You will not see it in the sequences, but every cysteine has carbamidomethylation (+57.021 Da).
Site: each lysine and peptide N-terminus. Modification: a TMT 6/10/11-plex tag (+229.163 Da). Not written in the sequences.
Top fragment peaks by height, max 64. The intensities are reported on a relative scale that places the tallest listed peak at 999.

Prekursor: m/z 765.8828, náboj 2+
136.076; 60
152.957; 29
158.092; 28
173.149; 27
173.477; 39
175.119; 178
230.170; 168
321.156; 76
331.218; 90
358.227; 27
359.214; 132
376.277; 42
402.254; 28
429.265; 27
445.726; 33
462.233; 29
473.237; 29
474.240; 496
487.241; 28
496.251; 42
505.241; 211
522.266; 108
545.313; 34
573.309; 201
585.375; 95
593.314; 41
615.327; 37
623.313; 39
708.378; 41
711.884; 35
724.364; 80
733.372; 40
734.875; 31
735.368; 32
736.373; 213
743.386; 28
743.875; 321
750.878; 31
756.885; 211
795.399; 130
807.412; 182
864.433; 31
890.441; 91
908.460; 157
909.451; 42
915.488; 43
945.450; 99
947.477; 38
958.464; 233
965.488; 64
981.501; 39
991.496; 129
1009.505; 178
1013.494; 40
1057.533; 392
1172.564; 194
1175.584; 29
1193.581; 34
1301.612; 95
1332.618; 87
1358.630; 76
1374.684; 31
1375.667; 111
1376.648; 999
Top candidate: EDVYATTPSYR, probability 99%
Formula: C65[13C]4H104N15[15N]O23
Theoretical neutral mass: 1529.7565 Da
Bonds covered: 9 of 10
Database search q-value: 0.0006
Precursor neutral mass: 1529.751 Da
Order taken from the database: P8-S9
Ion assignments: b2 at 474.240, y9 at 1057.533, y8 at 958.464, b4 at 736.373, prec-H2O++ at 756.885, y4-NH3 at 505.241, b3 at 573.309, y10 at 1172.564, b5 at 807.412, y1 at 175.119, b7 at 1009.505, tag ion at 230.170, b6 at 908.460, b1 at 359.214, y7 at 795.399, b7-H2O at 991.496, y4 at 522.266, b6-H2O at 890.441, a1 at 331.218, y6 at 724.364, y2-NH3 at 321.156, imm. Y at 136.076, a4 at 708.378, y5 at 623.313, a3 at 545.313, b9 at 1193.581, b9-H2O at 1175.584, y1-NH3 at 158.092

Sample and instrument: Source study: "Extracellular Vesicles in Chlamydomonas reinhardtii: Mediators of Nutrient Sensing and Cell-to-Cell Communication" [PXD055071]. Material from Chlamydomonas reinhardtii was analysed. Experimental condition: material: extracellular vesicles from culture medium. The peptides result from digestion with trypsin. Mass spectrometer Orbitrap Fusion, fragmentation HCD.